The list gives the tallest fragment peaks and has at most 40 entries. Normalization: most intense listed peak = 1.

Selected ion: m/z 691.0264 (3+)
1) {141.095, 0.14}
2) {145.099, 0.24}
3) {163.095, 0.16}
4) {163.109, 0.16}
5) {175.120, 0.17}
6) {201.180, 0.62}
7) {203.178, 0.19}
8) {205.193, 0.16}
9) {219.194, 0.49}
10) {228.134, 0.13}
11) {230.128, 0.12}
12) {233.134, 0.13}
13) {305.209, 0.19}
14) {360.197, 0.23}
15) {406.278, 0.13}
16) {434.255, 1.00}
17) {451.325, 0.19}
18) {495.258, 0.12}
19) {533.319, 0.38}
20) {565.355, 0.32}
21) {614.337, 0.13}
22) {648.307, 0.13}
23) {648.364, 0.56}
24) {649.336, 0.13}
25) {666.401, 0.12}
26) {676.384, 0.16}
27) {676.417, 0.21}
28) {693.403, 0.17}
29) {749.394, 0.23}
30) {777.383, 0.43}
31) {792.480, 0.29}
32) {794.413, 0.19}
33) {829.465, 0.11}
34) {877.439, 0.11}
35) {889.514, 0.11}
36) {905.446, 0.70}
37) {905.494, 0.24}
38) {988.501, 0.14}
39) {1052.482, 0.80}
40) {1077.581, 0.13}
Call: (+304.21)-EVDEQM(+15.99)INVQNK(+304.21), probability 0.50; else (+304.21)-EVDEQM(+15.99)LNVQNK(+304.21), probability 0.50
Precursor neutral mass: 2070.057 Da
What each peak is (first sequence): 434.255 -> b1+, 1052.482 -> b6+, 905.446 -> b5+, 777.383 -> b4+, 533.319 -> b2+, 565.355 -> y2+, 792.480 -> y4+, 749.394 -> a4+, 305.209 -> cleaved tag, 693.403 -> y3+, 676.384 -> y3-NH3+, 228.134 -> IN internal, 889.514 -> y5-NH3+

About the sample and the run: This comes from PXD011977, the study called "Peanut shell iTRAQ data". Source organism: Arachis hypogaea. Conditions of this sample: run type: fraction series; material: shell; extract: high-pH reversed-phase peptide fraction; itraq channels: mixed treatment conditions. The enzyme used for digestion was trypsin. The mass spectrometer used for acquisition was TripleTOF 5600.